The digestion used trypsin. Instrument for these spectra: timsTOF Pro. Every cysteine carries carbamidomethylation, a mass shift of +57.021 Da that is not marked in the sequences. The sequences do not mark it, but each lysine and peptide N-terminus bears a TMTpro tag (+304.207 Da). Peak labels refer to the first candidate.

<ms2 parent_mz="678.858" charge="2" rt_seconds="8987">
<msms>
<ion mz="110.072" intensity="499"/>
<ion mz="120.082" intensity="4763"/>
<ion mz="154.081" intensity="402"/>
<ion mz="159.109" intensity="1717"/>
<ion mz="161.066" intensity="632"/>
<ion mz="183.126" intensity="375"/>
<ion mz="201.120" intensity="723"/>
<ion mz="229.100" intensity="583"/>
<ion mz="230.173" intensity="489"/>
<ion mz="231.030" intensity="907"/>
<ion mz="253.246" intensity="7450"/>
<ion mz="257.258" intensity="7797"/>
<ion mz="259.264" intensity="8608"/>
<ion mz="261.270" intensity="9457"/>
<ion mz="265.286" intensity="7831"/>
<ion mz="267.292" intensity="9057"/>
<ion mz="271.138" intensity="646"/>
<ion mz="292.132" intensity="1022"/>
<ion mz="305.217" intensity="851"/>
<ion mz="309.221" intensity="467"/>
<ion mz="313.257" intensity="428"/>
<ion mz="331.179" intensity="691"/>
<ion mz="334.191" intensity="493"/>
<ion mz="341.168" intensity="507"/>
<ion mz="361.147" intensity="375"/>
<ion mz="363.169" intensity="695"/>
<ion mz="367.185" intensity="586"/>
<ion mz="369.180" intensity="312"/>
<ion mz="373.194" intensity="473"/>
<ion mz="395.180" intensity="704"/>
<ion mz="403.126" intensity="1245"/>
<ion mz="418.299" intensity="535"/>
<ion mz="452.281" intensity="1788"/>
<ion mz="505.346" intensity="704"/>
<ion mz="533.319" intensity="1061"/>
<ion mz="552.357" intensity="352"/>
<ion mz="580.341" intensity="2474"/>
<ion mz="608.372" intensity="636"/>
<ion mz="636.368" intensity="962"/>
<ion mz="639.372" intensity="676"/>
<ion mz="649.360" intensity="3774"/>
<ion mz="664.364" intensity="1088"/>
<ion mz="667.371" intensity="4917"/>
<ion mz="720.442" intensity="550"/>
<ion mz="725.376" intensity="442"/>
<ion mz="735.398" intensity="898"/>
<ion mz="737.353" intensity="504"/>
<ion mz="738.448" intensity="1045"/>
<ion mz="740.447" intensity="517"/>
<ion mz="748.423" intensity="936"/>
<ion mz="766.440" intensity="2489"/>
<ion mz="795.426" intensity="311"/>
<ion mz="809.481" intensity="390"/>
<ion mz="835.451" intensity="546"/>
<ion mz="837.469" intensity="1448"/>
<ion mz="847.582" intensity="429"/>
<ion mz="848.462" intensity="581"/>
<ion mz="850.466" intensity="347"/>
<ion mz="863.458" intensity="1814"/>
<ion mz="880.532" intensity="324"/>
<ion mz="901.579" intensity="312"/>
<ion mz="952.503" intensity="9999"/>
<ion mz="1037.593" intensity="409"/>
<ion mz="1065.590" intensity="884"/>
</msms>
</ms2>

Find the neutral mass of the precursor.
Neutral mass: 1355.701 Da; formula: (m/z − 1.00728) × 2.

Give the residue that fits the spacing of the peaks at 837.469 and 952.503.
Taking the difference yields 115.034, in agreement with aspartate (D), residue mass 115.027.

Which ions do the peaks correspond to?
292.132 y2 | 452.281 b1 | 580.341 b2 | 667.371 b3 | 766.440 b4 | 837.469 b5 | 952.503 b6 | 1065.590 b7 | 649.360 b3-H2O | 748.423 b4-H2O | 639.372 a3 | 738.448 a4 | 809.481 a5 | 1037.593 a7 | 120.082 Imm-F

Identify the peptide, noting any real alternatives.
FQSVADLCL
Posterior probability: 0.99